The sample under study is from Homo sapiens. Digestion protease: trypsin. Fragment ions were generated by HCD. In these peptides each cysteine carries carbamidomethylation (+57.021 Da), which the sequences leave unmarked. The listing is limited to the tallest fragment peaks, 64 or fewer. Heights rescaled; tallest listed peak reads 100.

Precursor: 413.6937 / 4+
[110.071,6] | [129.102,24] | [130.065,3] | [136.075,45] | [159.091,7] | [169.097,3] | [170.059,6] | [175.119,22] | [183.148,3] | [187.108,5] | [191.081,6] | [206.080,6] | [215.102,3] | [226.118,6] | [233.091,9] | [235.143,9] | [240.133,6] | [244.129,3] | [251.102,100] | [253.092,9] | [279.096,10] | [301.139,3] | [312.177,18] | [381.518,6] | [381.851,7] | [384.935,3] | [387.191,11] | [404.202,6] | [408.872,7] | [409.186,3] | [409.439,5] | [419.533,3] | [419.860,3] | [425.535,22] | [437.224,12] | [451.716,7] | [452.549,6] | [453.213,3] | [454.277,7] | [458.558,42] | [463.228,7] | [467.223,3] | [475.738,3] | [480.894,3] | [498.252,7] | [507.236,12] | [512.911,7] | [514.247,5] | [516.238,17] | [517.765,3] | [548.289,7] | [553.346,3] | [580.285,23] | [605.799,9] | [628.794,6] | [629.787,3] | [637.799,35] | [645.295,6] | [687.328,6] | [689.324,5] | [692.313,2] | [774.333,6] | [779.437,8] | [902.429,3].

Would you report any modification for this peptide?
Yes. Present: oxidation on M9.

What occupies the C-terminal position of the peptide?
The residue is arginine (R).

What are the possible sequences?
DYVDKEKEM[Oxidation]WHR 0.99

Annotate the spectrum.
175.12 (y1 +R) | 312.18 (y2 +H) | 498.25 (y3 +W) | 645.30 (y4 +M[Oxidation]) | 774.33 (y5 +E) | 902.43 (y6 +K) | 451.72 (y6++) | 516.24 (y7++ +E) | 580.29 (y8++ +K) | 387.19 (y8+++) | 637.80 (y9++ +D) | 425.54 (y9+++) | 687.33 (y10++ +V) | 458.56 (y10+++) | 512.91 (y11+++ +Y) | 384.94 (y11++++) | 279.10 (b2 +DY) | 507.24 (y7-H2O++) | 548.29 (y8-CH4SO++) | 605.80 (y9-CH4SO++) | 628.79 (y9-H2O++) | 251.10 (a2) | 409.19 (parent-H2O++++) | 409.44 (parent-NH3++++) | 187.11 (int. VD-CO) | 215.10 (int. VD) | 244.13 (int. DK) | 110.07 (immonium H) | 136.08 (immonium Y) | 159.09 (immonium W)